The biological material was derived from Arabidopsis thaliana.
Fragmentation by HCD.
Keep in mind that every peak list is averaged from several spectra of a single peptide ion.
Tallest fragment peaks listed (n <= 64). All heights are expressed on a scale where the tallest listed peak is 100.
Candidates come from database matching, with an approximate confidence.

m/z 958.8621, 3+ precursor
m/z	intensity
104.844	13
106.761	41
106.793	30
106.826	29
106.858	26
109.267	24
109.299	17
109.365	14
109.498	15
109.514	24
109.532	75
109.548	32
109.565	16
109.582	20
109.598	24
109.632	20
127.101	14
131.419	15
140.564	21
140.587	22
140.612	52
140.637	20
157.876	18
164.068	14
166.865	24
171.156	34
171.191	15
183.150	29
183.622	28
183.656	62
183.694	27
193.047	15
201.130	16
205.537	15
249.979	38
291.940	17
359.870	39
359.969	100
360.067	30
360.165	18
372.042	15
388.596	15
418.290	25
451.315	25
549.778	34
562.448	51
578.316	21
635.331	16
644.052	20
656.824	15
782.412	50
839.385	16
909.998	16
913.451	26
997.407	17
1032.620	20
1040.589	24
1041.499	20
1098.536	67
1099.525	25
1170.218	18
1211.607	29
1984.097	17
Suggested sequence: (+304.21)-LC(+57.02)GFMQGLIGQYAVPILEEK(+304.21)
ID confidence: 99%
Order not shown by the fragments: I9-V14, P15-E19
What each peak is: 418.29 = b1, 451.32 = y1, 578.32 = b2, 635.33 = b3, 782.41 = b4, 913.45 = b5, 1032.62 = y6, 1041.50 = b6, 1098.54 = b7, 1099.53 = b7 M+1, 1211.61 = b8